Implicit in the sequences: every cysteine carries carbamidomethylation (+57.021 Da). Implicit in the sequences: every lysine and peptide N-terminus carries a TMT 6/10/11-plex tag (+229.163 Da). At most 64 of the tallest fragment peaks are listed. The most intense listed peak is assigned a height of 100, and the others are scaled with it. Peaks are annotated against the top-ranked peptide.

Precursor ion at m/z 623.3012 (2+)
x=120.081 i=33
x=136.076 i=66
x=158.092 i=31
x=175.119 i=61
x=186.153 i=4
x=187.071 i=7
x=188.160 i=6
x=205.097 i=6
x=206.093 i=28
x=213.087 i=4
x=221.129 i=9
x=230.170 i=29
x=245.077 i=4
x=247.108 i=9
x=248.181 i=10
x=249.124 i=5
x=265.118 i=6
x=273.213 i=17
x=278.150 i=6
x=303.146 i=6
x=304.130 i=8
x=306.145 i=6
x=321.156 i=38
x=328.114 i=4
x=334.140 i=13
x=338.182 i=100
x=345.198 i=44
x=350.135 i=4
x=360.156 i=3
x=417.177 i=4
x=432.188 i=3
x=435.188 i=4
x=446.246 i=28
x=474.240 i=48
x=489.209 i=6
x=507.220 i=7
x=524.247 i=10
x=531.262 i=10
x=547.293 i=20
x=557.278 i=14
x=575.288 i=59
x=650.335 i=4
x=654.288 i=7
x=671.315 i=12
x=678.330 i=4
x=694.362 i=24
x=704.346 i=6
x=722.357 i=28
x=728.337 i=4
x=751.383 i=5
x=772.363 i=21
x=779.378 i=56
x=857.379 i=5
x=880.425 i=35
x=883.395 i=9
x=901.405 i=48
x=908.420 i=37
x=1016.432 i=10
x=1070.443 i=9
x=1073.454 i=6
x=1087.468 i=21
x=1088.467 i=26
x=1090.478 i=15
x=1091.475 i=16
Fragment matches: 175.119: y1 +R, 338.182: y2 +Y, 524.247: y4 +GE, 671.315: y5 +F, 772.363: y6 +T, 901.405: y7 +E, 345.198: b1 +D, 474.240: b2 +E, 575.288: b3 +T, 722.357: b4 +F, 779.378: b5 +G, 908.420: b6 +E, 158.092: y1-NH3, 321.156: y2-NH3, 507.220: y4-NH3, 654.288: y5-NH3, 883.395: y7-H2O, 557.278: b3-H2O, 704.346: b4-H2O, 446.246: a2, 547.293: a3, 694.362: a4, 751.383: a5, 880.425: a6, 187.071: int(GE), 205.097: int(FG), 221.129: int(TF-CO), 249.124: int(TF), 306.145: int(TFG), 334.140: int(FGE), 350.135: int(GEY), 435.188: int(ETFG), 120.081: immonium F, 136.076: immonium Y, 230.170: cleaved tag
First choice: DETFGEYR
Probability: 99%
PTMs: only the fixed ones
Calculated monoisotopic mass: 1244.5876 Da
Error: +0.2 ppm
Bonds covered: 7 of 7
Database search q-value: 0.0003
Source protein: Neural cell adhesion molecule L1 (L1cam, Q05695)
Protein positions: 1172-1179

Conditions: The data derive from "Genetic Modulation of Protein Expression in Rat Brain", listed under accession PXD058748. Organism of origin: Rattus norvegicus. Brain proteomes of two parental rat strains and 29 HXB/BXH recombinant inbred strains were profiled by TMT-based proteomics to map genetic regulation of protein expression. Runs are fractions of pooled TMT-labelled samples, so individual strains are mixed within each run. Sample conditions: material: whole brain. Digested with trypsin. Fragmentation was carried out by HCD, with Orbitrap Fusion as the instrument.